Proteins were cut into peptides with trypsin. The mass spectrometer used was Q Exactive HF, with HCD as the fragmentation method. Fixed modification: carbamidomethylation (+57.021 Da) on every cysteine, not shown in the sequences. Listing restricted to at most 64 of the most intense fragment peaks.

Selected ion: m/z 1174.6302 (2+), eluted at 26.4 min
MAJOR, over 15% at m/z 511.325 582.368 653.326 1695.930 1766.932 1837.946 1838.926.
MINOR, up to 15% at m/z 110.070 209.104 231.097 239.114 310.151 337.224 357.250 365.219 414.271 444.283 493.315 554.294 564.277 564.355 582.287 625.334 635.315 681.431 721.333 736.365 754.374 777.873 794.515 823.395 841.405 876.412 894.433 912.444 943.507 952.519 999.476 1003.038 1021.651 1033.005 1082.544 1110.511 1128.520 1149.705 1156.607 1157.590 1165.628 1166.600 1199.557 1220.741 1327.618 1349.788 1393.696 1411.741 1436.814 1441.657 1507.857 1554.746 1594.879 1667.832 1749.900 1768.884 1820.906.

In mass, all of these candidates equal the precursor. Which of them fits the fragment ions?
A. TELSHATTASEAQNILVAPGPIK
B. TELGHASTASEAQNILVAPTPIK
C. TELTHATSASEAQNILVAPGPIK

Choice C (TELTHATSASEAQNILVAPGPIK).

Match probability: 99%
Identified fragments: 110.07 -> imm. H, 209.10 -> int. HA, 231.10 -> b2+, 239.11 -> int. TH, 310.15 -> int. THA, 357.25 -> y3+, 365.22 -> int. PGPI, 414.27 -> y4+, 511.33 -> y5+, 554.29 -> a5+, 564.28 -> b5-H2O+, 582.29 -> b5+, 582.37 -> y6+, 625.33 -> a6+, 635.32 -> b6-H2O+, 653.33 -> b6+, 681.43 -> y7+, 721.33 -> b14++, 736.37 -> b7-H2O+, 754.37 -> b7+, 777.87 -> b15++, 794.52 -> y8+, 823.40 -> b8-H2O+, 841.41 -> b8+, 894.43 -> b9-H2O+, 912.44 -> b9+, 943.51 -> y19-H2O++, 952.52 -> y19++, 999.48 -> b10+, 1003.04 -> y20++, 1021.65 -> y10+, 1110.51 -> b11-H2O+, 1128.52 -> b11+, 1149.71 -> y11+, 1165.63 -> parent-H2O++, 1199.56 -> b12+, 1220.74 -> y12+, 1327.62 -> b13+, 1349.79 -> y13+, 1436.81 -> y14+, 1441.66 -> b14+, 1507.86 -> y15+, 1554.75 -> b15+, 1594.88 -> y16+, 1667.83 -> b16+, 1695.93 -> y17+, 1820.91 -> b18-NH3+, 1837.95 -> b18+